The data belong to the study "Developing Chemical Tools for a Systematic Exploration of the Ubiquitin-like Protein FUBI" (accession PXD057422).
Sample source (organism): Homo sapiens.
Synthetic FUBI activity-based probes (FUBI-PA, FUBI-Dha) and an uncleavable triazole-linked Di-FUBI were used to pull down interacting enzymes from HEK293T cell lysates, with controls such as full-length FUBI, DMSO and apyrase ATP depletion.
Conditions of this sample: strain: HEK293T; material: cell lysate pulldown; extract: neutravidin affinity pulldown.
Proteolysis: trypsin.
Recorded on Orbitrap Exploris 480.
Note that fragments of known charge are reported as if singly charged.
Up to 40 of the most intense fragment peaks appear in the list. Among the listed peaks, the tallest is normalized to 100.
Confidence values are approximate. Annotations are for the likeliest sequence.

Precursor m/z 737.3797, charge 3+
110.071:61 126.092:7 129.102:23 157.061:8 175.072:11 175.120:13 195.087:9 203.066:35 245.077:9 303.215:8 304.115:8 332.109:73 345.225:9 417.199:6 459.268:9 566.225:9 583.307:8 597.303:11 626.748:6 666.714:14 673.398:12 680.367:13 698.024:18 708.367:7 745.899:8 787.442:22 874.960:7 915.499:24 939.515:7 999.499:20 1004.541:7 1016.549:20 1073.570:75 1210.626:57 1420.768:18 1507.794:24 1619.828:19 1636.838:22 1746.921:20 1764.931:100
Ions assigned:
mz,ion
175.12,y1 +R
1073.57,y9
1210.63,y10 +H
1764.93,y15
939.52,y16 2+ +I
332.11,b3 +N[+0.9840]TD
999.50,b9
597.30,y10-NH3 2+
1746.92,y15-H2O
304.12,a3
110.07,H immonium
First choice: N[+0.9840]TDIRIGDIHLRDNCPVTR isolated at M+1
Assignment confidence: 0.30
Next best: none of these - 0.70